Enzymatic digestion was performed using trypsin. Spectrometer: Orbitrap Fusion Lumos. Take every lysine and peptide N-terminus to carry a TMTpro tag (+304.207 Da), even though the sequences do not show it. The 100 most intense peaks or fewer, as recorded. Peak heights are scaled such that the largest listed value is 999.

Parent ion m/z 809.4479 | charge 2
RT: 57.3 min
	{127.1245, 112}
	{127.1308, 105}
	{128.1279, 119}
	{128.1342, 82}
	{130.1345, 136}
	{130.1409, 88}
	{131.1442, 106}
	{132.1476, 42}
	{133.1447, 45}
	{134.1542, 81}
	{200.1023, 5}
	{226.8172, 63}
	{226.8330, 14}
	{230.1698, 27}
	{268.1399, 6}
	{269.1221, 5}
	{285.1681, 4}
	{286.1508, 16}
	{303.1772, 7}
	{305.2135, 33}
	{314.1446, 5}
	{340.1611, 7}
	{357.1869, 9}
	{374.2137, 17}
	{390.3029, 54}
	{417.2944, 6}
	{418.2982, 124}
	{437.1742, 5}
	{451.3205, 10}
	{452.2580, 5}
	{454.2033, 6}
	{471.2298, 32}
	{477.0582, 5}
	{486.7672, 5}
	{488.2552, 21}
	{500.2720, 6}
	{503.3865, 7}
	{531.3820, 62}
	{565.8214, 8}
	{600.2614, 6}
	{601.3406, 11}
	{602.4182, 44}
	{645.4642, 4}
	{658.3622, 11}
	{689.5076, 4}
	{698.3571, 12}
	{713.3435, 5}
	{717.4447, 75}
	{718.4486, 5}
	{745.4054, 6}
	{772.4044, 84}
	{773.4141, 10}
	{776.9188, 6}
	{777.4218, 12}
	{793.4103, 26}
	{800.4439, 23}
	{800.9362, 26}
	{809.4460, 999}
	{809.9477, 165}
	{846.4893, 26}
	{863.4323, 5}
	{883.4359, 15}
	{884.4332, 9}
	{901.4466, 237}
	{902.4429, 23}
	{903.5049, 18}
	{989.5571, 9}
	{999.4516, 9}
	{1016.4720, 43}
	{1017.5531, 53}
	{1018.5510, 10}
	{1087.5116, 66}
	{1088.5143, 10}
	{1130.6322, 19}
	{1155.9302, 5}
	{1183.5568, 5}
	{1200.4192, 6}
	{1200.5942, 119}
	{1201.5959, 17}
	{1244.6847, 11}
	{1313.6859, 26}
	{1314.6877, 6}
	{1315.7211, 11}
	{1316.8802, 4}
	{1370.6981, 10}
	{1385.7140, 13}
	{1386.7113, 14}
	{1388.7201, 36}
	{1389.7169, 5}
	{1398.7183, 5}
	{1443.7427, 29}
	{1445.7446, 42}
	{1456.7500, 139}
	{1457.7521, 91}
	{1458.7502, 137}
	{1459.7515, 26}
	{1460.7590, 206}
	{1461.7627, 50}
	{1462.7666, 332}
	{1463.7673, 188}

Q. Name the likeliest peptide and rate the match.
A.
1) LLADEGNINAQR | 99%

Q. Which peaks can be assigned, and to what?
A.
- 303.1772: y2
- 374.2137: y3
- 488.2552: y4
- 601.3406: y5
- 772.4044: y7
- 901.4466: y8
- 1016.4720: y9
- 1087.5116: y10
- 1200.5942: y11
- 418.2982: b1
- 531.3820: b2
- 602.4182: b3
- 717.4447: b4
- 846.4893: b5
- 903.5049: b6
- 1017.5531: b7
- 1130.6322: b8
- 1244.6847: b9
- 1315.7211: b10
- 285.1681: y2-H2O
- 286.1508: y2-NH3
- 357.1869: y3-NH3
- 471.2298: y4-NH3
- 698.3571: y6-NH3
- 883.4359: y8-H2O
- 999.4516: y9-NH3
- 1183.5568: y11-NH3
- 390.3029: a1
- 503.3865: a2
- 989.5571: a7
- 800.4439: precursor-H2O++
- 800.9362: precursor-NH3++
- 809.4460: precursor++
- 200.1023: int. AQ
- 314.1446: int. NAQ
- 305.2135: whole tag
- 127.1245: reporter
- 127.1308: reporter
- 128.1279: reporter
- 128.1342: reporter
- 130.1345: reporter
- 130.1409: reporter
- 131.1442: reporter
- 132.1476: reporter
- 133.1447: reporter
- 134.1542: reporter
- 718.4486: b4 isotope
- 773.4141: y7 isotope
- 809.9477: precursor++ isotope
- 884.4332: y8-H2O isotope
- 902.4429: y8 isotope
- 1018.5510: b7 isotope
- 1088.5143: y10 isotope
- 1201.5959: y11 isotope

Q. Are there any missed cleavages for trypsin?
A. Missed cleavages: none.

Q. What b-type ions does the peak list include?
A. b1, b2, b3, b4, b5, b6, b7, b8, b9 and b10.